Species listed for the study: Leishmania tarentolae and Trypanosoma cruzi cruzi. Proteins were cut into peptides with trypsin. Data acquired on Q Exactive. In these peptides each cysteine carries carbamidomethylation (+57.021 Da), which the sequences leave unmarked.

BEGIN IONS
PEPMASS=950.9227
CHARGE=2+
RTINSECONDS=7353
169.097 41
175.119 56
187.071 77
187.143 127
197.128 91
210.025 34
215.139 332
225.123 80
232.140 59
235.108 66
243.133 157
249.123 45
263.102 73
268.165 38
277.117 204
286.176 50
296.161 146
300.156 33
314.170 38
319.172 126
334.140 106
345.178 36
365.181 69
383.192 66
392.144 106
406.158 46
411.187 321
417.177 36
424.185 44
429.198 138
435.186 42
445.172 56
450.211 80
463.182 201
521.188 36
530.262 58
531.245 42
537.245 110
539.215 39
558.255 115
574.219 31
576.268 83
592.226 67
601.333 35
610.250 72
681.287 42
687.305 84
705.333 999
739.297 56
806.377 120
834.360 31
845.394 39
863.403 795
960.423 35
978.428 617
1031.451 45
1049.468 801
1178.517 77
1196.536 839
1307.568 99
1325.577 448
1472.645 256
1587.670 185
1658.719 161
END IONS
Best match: EIADFEFADGTPASMSGR (confident)
PTMs: none
Precursor error: -0.0 ppm
Backbone bonds with an ion: 15 of 17
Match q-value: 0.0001
Fragment annotation:
175.12: y1
232.14: y2
319.17: y3
450.21: y4
537.25: y5
705.33: y7
806.38: y8
863.40: y9
978.43: y10
1049.47: y11
1196.54: y12
1325.58: y13
1472.65: y14
1587.67: y15
1658.72: y16
243.13: b2
314.17: b3
429.20: b4
576.27: b5
845.39: y9-H2O
960.42: y10-H2O
1031.45: y11-H2O
1307.57: y13-H2O
225.12: b2-H2O
296.16: b3-H2O
411.19: b4-H2O
558.26: b5-H2O
687.31: b6-H2O
834.36: b7-H2O
215.14: a2
286.18: a3
169.10: PA internal
187.07: AD internal
235.11: DF-CO internal
249.12: FE-CO internal
263.10: DF internal
277.12: FE internal
300.16: IAD internal
334.14: ADF internal
392.14: DFE internal
424.19: FEF internal
463.18: ADFE internal
539.22: DFEF internal